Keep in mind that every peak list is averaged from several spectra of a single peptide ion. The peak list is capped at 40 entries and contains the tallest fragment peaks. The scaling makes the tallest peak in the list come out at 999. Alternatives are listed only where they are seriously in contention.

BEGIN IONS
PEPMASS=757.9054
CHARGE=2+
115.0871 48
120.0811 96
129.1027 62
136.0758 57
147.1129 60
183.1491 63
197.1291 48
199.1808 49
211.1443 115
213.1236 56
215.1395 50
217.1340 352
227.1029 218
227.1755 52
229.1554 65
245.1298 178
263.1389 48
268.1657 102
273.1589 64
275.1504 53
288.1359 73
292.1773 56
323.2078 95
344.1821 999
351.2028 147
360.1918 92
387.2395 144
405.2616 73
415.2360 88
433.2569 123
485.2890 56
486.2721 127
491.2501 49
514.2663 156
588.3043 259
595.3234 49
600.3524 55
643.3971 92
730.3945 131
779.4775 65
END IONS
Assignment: DMVYNLPVLTPPR (60%)
Interpreted peaks: {"136.08": "Y immonium", "779.48": "y7"}

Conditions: Sample from Escherichia coli. The data were collected using HCD fragmentation.